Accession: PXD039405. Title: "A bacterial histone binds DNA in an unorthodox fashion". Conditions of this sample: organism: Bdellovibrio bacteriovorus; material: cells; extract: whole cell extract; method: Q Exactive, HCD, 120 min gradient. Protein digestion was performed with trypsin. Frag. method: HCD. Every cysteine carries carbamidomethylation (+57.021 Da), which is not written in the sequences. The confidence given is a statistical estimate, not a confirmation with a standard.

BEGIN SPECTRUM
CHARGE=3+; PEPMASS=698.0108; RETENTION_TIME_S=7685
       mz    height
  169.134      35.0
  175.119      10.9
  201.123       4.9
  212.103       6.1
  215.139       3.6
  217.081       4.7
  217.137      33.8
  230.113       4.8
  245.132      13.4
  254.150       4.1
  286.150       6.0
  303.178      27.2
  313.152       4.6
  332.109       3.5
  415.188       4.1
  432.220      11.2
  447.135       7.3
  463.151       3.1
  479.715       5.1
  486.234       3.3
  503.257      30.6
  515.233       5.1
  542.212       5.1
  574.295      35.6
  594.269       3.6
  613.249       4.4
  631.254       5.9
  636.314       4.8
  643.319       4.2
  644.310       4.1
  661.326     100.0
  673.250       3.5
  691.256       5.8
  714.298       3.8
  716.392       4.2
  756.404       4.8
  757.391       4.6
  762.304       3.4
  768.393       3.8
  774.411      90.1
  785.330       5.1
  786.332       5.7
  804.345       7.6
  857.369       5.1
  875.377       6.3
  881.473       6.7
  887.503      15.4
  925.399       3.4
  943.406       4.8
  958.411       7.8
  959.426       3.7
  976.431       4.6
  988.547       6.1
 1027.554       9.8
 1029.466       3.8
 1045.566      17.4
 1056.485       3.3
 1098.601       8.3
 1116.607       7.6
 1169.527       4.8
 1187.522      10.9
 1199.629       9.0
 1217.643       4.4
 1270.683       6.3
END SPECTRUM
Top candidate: LMSEDDLATAGTILSAAEQR
Confidence: very high
PTMs: none
Molecular formula: C86H146N24O34S
Precursor error: -2.3 ppm
Matched intensity: 77%
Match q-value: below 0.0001
Protein match: Ribonuclease R (rnr, A0A1Z3NC29)
Residues: 515-534
Neutral mass: 2091.011 Da
Fragment assignments: y1 (175.119), int LS (201.123), int TAG-H2O (212.103), int TI (215.139), int SE (217.081), a2 (217.137), int TAG (230.113), b2 (245.132), y2-NH3 (286.150), y2 (303.178), int SED (332.109), y3 (432.220), int SEDD (447.135), int MSED (463.151), y4-NH3 (486.234), y4 (503.257), y5 (574.295), y6-H2O (643.319), y6 (661.326), b6-H2O (673.250), b6 (691.256), y7-H2O (756.404), y7-NH3 (757.391), y7 (774.411), b7-H2O (786.332), b7 (804.345), b8-H2O (857.369), b8 (875.377), b9-H2O (958.411), b9 (976.431), y9 (988.547), y10-H2O (1027.554), y10 (1045.566), y11 (1116.607), b12-H2O (1187.522), y12-H2O (1199.629), y12 (1217.643), y13-H2O (1270.683)